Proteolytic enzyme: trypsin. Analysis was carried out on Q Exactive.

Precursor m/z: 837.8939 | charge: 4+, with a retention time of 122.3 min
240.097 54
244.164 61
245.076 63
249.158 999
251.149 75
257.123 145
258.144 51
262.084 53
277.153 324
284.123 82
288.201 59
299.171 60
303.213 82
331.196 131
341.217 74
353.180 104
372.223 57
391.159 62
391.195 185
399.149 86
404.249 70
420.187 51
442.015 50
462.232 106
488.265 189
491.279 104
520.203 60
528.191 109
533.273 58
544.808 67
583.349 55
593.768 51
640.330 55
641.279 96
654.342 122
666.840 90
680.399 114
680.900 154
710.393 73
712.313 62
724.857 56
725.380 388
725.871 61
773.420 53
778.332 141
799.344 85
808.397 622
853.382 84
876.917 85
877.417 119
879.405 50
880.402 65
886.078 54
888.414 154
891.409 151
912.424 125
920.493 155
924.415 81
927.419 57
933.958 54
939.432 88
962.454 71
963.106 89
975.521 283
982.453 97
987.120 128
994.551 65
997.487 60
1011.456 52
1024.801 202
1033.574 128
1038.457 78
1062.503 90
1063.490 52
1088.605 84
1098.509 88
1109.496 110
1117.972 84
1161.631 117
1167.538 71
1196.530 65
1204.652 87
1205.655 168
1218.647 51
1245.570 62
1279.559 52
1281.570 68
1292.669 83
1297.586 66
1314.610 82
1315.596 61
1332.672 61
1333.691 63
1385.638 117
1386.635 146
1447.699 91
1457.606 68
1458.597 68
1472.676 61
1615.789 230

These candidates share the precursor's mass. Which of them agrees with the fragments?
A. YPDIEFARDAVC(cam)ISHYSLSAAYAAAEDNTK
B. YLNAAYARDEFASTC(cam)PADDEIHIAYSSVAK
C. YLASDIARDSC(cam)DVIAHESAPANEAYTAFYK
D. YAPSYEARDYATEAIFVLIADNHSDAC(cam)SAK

Candidate B: YLNAAYARDEFASTC(cam)PADDEIHIAYSSVAK.

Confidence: 99%
Fragment assignments:
245.08 → internal-DE
249.16 → a2
251.15 → internal-IH
257.12 → internal-NAA
258.14 → internal-SVA
262.08 → internal-TC(cam)
277.15 → b2
284.12 → internal-PAD
299.17 → internal-LNA
391.20 → b3
399.15 → internal-PADD
404.25 → y4
420.19 → internal-NAAY
462.23 → b4
488.27 → y9²⁺
491.28 → y5
528.19 → internal-PADDE
533.27 → b5
544.81 → y10²⁺
641.28 → internal-PADDEI
654.34 → y6
666.84 → y12²⁺
725.38 → y7
808.40 → y15²⁺
879.41 → y16-H2O²⁺
888.41 → y16²⁺
939.43 → y25³⁺
963.11 → y26³⁺
975.52 → y9
982.45 → y18²⁺
1024.80 → y28³⁺
1062.50 → y29³⁺
1088.61 → y10
1167.54 → b10
1297.59 → b11-NH3
1314.61 → b11
1332.67 → y12
1385.64 → b12
1386.64 → b12 13C
1447.70 → y13
1472.68 → b13
1615.79 → y15